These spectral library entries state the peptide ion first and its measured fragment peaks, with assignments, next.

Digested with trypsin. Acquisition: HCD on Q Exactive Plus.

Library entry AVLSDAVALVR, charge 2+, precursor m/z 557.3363
* mz=84.045 int=12
* mz=84.081 int=18
* mz=86.092 int=1
* mz=86.097 int=94 "imm. L/I"
* mz=86.102 int=2
* mz=87.056 int=3
* mz=88.040 int=3 "imm. D"
* mz=97.095 int=6
* mz=98.060 int=3
* mz=101.071 int=8
* mz=102.055 int=9
* mz=110.072 int=12
* mz=112.087 int=4 "imm. R-NH3"
* mz=115.087 int=3
* mz=116.071 int=3
* mz=120.081 int=24
* mz=129.066 int=3
* mz=129.102 int=20
* mz=130.086 int=8
* mz=136.076 int=18
* mz=143.118 int=25 "a2"
* mz=147.113 int=13
* mz=158.092 int=3 "y1-NH3"
* mz=159.076 int=1
* mz=159.090 int=2
* mz=169.133 int=2
* mz=171.113 int=19 "b2"
* mz=171.148 int=3
* mz=173.129 int=13
* mz=175.119 int=16 "y1"
* mz=183.150 int=2
* mz=185.129 int=2
* mz=185.165 int=3
* mz=187.071 int=4
* mz=187.108 int=3
* mz=187.144 int=3
* mz=197.128 int=1
* mz=199.181 int=4
* mz=201.123 int=9
* mz=206.081 int=7
* mz=213.160 int=2
* mz=215.139 int=3
* mz=226.118 int=2
* mz=251.102 int=3
* mz=260.196 int=2
* mz=274.187 int=3 "y2"
* mz=284.196 int=3 "b3"
* mz=456.831 int=12
* mz=458.309 int=5 "y4"
* mz=472.826 int=21
* mz=474.843 int=80
* mz=476.822 int=56
* mz=490.837 int=100
* mz=492.854 int=78
* mz=494.833 int=2
* mz=508.845 int=3
* mz=510.861 int=2
* mz=538.914 int=3
* mz=586.332 int=2
* mz=628.413 int=7 "y6"
* mz=666.353 int=2
* mz=743.441 int=5 "y7"
* mz=830.472 int=12 "y8"
* mz=943.555 int=8 "y9"
Match probability: 99%

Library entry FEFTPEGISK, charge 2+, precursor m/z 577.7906
* mz=84.045 int=6 "imm. E-H2O"
* mz=84.081 int=12 "imm. K-NH3"
* mz=86.092 int=1
* mz=86.097 int=74 "imm. L/I"
* mz=87.056 int=2
* mz=97.095 int=5
* mz=99.056 int=3
* mz=101.071 int=4
* mz=102.055 int=9 "imm. E"
* mz=110.071 int=4
* mz=112.087 int=3
* mz=116.071 int=2
* mz=117.066 int=4
* mz=120.081 int=100 "imm. F"
* mz=127.050 int=1
* mz=129.102 int=13 "y1-H2O"
* mz=130.086 int=4 "y1-NH3"
* mz=136.076 int=8
* mz=143.118 int=2 "int GI-CO"
* mz=145.061 int=5
* mz=147.113 int=6 "y1"
* mz=158.092 int=2
* mz=159.112 int=2
* mz=171.113 int=3 "int GI"
* mz=173.128 int=6 "int IS-CO"
* mz=175.119 int=12
* mz=176.108 int=2
* mz=177.102 int=2
* mz=186.091 int=7
* mz=187.108 int=2
* mz=199.107 int=2 "int TP"
* mz=201.123 int=3 "int IS"
* mz=202.083 int=1
* mz=207.113 int=1
* mz=212.139 int=3
* mz=217.097 int=2
* mz=221.128 int=3
* mz=227.101 int=4 "int PE"
* mz=231.112 int=3
* mz=234.144 int=7 "y2"
* mz=240.134 int=5
* mz=249.123 int=40 "a2"
* mz=262.121 int=1
* mz=262.150 int=3
* mz=277.118 int=24 "b2"
* mz=284.124 int=6 "int PEG"
* mz=347.228 int=2 "y3"
* mz=369.213 int=7
* mz=397.206 int=6 "int PEGI"
* mz=404.250 int=7 "y4"
* mz=409.219 int=2
* mz=484.240 int=2 "int PEGIS"
* mz=553.271 int=3
* mz=610.293 int=8
* mz=630.345 int=23 "y6"
* mz=697.327 int=6
* mz=708.299 int=2
* mz=731.394 int=6 "y7"
* mz=736.810 int=10
* mz=858.365 int=2
* mz=860.443 int=2 "y8-H2O"
* mz=878.456 int=9 "y8"
* mz=886.362 int=2
* mz=1005.440 int=2
Match probability: 99%

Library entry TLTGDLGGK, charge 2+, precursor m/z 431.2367
* mz=60.045 int=5
* mz=63.685 int=2
* mz=70.029 int=1
* mz=70.066 int=14
* mz=71.927 int=1
* mz=72.081 int=14
* mz=74.061 int=15 "a1"
* mz=84.045 int=8
* mz=84.081 int=15 "imm. K-NH3"
* mz=86.097 int=64 "imm. L/I"
* mz=86.102 int=1
* mz=87.056 int=3
* mz=88.040 int=3 "imm. D"
* mz=91.058 int=3
* mz=97.096 int=1
* mz=98.985 int=14
* mz=101.071 int=14
* mz=102.055 int=5
* mz=104.053 int=3
* mz=110.071 int=7
* mz=112.087 int=1
* mz=120.081 int=18
* mz=129.066 int=3
* mz=129.102 int=14 "y1-H2O"
* mz=130.050 int=2
* mz=130.086 int=5 "y1-NH3"
* mz=136.075 int=15
* mz=142.122 int=2
* mz=143.118 int=7 "int LG-CO"
* mz=147.113 int=8 "y1"
* mz=149.074 int=2
* mz=155.082 int=2
* mz=157.133 int=4
* mz=158.092 int=1
* mz=159.076 int=2 "int TG"
* mz=167.055 int=1
* mz=171.113 int=2 "int LG"
* mz=171.149 int=1
* mz=173.128 int=7
* mz=175.119 int=8
* mz=183.113 int=1
* mz=185.165 int=1
* mz=186.124 int=2 "y2-H2O"
* mz=187.144 int=100 "a2"
* mz=197.129 int=4 "b2-H2O"
* mz=201.123 int=4
* mz=204.134 int=8 "y2"
* mz=208.953 int=4
* mz=210.950 int=2
* mz=215.139 int=17 "b2"
* mz=261.155 int=14 "y3"
* mz=274.103 int=8 "int TGD"
* mz=288.204 int=2
* mz=361.025 int=5
* mz=362.203 int=3
* mz=374.240 int=13 "y4"
* mz=422.232 int=1 "prec-H2O 2+"
* mz=489.271 int=2 "y5"
* mz=491.247 int=1
* mz=546.287 int=6 "y6"
* mz=647.335 int=24 "y7"
* mz=657.321 int=3
Match probability: 99%

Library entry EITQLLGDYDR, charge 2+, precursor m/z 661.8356
* mz=97.094 int=10
* mz=98.060 int=11
* mz=101.071 int=34 "imm. Q"
* mz=102.055 int=20 "a1"
* mz=104.053 int=8
* mz=110.072 int=41
* mz=112.087 int=8 "imm. R-NH3"
* mz=115.087 int=7
* mz=119.081 int=14
* mz=120.081 int=62
* mz=129.066 int=12
* mz=129.102 int=60
* mz=130.086 int=19
* mz=136.076 int=100 "imm. Y"
* mz=141.102 int=7
* mz=143.118 int=11 "int LG-CO"
* mz=147.113 int=26
* mz=155.082 int=8
* mz=157.134 int=9
* mz=158.092 int=10 "y1-NH3"
* mz=159.076 int=8
* mz=159.091 int=11
* mz=171.112 int=10 "int LG"
* mz=173.128 int=19
* mz=175.119 int=71 "y1"
* mz=178.053 int=8
* mz=183.149 int=9
* mz=185.165 int=8
* mz=187.108 int=9
* mz=187.144 int=11
* mz=197.128 int=20
* mz=199.181 int=8
* mz=201.123 int=21
* mz=210.025 int=12
* mz=212.103 int=14 "int TQ-H2O"
* mz=213.159 int=7
* mz=215.139 int=68 "a2"
* mz=216.097 int=7
* mz=225.123 int=13 "b2-H2O"
* mz=226.118 int=8
* mz=229.133 int=7
* mz=230.113 int=42 "int TQ"
* mz=235.143 int=14
* mz=240.098 int=8
* mz=242.149 int=7 "int QL"
* mz=243.133 int=18 "b2"
* mz=244.092 int=7
* mz=249.160 int=7
* mz=286.143 int=7
* mz=308.159 int=7
* mz=325.186 int=10 "int ITQ-H2O"
* mz=326.171 int=14 "b3-H2O"
* mz=343.197 int=16 "int ITQ"
* mz=385.183 int=11
* mz=453.209 int=30 "y3"
* mz=454.231 int=11 "b4-H2O"
* mz=471.293 int=8
* mz=625.256 int=49 "y5"
* mz=738.340 int=46 "y6"
* mz=851.421 int=31 "y7"
* mz=962.453 int=8 "y8-NH3"
* mz=979.469 int=7 "y8"
* mz=1080.534 int=18 "y9"
* mz=1081.518 int=11
Match probability: 99%